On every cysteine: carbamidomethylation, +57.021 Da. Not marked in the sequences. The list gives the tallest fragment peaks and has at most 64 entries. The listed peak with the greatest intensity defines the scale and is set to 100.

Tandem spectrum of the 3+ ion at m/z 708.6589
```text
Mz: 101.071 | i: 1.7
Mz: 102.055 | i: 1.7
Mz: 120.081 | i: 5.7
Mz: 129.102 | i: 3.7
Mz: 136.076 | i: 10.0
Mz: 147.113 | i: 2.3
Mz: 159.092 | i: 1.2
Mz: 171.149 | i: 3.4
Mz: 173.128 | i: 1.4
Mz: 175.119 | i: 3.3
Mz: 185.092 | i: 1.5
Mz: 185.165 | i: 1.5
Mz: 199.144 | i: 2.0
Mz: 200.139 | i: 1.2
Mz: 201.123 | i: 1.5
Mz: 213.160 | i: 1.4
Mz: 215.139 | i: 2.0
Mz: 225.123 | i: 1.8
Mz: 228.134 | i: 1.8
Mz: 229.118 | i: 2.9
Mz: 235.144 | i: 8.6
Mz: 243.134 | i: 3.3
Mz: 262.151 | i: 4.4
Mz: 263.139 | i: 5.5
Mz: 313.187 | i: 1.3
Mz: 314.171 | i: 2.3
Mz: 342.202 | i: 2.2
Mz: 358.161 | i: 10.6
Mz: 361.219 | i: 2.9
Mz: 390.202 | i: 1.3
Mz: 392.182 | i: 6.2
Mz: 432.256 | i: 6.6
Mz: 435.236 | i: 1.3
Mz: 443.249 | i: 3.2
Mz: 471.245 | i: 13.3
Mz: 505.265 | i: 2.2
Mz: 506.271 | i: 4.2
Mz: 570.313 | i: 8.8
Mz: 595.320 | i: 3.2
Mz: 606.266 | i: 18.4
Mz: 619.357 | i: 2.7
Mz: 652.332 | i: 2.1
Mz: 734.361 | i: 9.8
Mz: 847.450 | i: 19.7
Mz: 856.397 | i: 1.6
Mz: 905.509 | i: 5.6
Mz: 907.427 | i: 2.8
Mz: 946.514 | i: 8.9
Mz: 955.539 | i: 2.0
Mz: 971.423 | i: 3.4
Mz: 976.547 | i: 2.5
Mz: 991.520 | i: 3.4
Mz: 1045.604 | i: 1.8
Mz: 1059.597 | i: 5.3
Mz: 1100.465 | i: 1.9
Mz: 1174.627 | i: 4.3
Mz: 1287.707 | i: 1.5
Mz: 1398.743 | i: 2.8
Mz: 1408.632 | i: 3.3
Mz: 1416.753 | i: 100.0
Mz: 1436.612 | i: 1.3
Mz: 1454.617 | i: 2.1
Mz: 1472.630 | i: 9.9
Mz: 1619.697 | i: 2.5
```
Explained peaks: y(1) (175.119), y(2) (262.151), y(3) (361.219), y(4) (432.256), y(5) (595.320), y(7) (856.397), y(8) (971.423), y(9) (1100.465), y(13) (1472.630), y(14) (1619.697), b(2) (263.139), b(3) (392.182), b(4) (505.265), b(5) (652.332), y(8)-CH4SO (907.427), y(13)-CH4SO (1408.632), y(13)-H2O (1454.617), a(2) (235.144), internal VEL (342.202), internal ELF (390.202), imm. E (102.055), imm. F (120.081), imm. Y (136.076)
Interpretation: YVELFPSSTEDM(+15.99)NYAVSR [confident]
Formula: C93H138N22O33S; Monoisotopic mass: 2122.9517 Da; Mass error: +1.5 ppm; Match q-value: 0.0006; Source protein: Uncharacterized protein LOC107762413 (LOC107762413, A0A1S3X919); Position in protein: 346-363; Observed mass: 2122.955 Da; Stretches of unproven order: Y1-V2, P6-T9, M12-N13

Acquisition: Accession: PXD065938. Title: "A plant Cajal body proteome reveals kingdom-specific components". The biological source of the sample is Nicotiana benthamiana. Experimental condition: material: leaf nuclear fractions and isolated Cajal bodies; extract: fluorescence-activated sorted nuclei and particles, crosslink reversed; method: label-free, Orbitrap Exploris 480, top20 HCD; pooled peak list. Proteins were proteolysed with trypsin. Fragments with a clear isotope pattern were recalculated as singly charged ions.